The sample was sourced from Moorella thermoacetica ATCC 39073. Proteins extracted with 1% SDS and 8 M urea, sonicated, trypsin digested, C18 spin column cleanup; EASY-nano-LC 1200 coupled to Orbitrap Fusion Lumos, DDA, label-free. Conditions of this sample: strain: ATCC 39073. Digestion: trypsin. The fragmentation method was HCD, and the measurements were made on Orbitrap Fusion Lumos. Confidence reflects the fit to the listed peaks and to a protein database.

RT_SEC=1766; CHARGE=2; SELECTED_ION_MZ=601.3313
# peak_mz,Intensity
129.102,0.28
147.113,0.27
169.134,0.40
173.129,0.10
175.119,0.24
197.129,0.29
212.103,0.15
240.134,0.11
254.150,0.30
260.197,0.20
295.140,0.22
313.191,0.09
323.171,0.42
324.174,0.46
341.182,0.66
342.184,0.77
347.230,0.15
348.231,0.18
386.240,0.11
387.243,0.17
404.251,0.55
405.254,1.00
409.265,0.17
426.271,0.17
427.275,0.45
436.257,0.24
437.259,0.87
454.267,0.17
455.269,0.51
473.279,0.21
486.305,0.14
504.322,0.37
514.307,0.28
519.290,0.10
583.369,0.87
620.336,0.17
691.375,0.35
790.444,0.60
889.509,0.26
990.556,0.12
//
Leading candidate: NPTVVATGSISR
Reliability: secure
Error: +1.5 ppm; Bonds covered: 7 of 11; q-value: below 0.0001; Neutral mass: 1200.648 Da
Matched peaks: 175.119 y1+; 212.103 b2+; 295.140 b3-H2O+; 436.257 y9-H2O++; 519.290 y5+; 620.336 y6+; 691.375 y7+; 790.444 y8+; 889.509 y9+; 990.556 y10+